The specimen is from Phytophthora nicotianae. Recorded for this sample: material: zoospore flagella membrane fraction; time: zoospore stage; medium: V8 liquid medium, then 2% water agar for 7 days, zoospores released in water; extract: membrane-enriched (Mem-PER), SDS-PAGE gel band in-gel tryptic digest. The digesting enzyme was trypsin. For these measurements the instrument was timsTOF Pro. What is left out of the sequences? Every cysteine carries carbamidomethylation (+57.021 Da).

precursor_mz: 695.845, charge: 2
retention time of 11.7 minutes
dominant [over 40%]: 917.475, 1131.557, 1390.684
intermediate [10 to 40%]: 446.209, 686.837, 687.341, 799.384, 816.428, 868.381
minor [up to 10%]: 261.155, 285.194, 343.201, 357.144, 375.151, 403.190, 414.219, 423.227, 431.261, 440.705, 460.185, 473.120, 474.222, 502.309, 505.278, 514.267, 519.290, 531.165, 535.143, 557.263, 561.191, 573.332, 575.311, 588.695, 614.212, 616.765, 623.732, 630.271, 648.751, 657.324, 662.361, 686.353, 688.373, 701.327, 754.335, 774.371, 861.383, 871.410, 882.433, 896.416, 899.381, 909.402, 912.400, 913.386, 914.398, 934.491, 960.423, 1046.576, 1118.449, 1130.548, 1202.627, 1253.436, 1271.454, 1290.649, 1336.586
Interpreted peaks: {"y2": 261.155, "y3-NH3": 343.201, "b4-H2O": 357.144, "b4": 375.151, "y4": 431.261, "b5": 474.222, "b6-H2O": 557.263, "y6": 573.332, "precursor-H2O++": 686.837, "precursor-NH3++": 687.341, "y7": 688.373, "y8-NH3": 799.384, "y8": 816.428, "y9": 917.475, "b10": 960.423, "b12": 1130.548, "y11": 1131.557, "precursor": 1390.684}
Plausible peptides:
  TSADVTQDAAAVNK, 99%
Formula: C56H95N17O24
Bonds covered: 8 of 13
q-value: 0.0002
Measured neutral mass: 1389.675 Da
Residues the ladder does not order: T1-A3, A11-V12, N13-K14